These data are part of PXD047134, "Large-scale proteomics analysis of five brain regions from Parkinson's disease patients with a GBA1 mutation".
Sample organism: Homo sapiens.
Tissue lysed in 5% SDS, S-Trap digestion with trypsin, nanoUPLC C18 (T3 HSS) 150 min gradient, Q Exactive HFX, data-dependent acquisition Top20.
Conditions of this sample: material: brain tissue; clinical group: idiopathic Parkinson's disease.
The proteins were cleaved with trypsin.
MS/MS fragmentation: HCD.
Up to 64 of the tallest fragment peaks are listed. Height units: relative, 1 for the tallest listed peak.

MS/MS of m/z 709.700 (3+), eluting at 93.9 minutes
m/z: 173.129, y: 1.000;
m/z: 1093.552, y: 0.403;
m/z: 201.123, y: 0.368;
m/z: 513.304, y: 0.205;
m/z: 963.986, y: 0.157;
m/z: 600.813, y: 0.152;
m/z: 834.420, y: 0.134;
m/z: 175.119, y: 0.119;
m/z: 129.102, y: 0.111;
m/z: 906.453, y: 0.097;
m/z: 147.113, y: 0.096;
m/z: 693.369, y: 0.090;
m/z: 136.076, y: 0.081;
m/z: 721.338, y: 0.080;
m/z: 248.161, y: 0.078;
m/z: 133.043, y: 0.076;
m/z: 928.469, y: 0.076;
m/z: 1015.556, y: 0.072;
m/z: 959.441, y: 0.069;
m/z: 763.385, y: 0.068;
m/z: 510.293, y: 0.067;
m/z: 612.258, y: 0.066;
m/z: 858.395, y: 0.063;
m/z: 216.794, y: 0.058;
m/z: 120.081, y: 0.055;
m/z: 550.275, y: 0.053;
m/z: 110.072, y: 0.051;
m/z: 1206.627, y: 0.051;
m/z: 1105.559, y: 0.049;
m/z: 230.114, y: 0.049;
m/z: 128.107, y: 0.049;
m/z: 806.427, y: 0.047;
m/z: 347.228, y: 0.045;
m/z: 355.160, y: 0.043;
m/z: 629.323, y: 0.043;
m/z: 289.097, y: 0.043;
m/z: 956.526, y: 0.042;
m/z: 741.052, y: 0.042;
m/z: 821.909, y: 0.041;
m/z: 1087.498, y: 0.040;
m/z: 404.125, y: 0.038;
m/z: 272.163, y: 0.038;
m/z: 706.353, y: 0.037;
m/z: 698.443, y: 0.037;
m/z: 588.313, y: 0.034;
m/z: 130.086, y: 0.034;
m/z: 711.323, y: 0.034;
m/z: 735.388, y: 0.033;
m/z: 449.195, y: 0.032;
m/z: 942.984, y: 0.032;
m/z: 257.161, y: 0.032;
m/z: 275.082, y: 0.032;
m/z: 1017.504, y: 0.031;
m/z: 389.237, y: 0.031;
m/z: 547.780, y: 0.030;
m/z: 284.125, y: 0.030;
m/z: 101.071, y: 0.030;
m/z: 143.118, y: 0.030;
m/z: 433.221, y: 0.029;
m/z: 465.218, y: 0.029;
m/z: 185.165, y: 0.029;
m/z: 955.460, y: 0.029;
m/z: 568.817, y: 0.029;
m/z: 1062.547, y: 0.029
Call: SIAGGVGNQHIPGDNSIYVTK
Probability: 90%
Molecular formula: C92H147N27O31; Intensity explained: 52%; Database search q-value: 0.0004
Explained peaks: a2 = 173.129 | y10 = 1093.552 | b2 = 201.123 | y19²⁺ = 963.986 | y1-H2O = 129.102 | y1 = 147.113 | immonium Y = 136.076 | y2 = 248.161 | y18²⁺ = 928.469 | y4 = 510.293 | immonium H = 110.072 | y11 = 1206.627 | y3 = 347.228 | y15²⁺ = 821.909 | b3 = 272.163 | y1-NH3 = 130.086 | b11-NH3 = 1017.504 | immonium Q = 101.071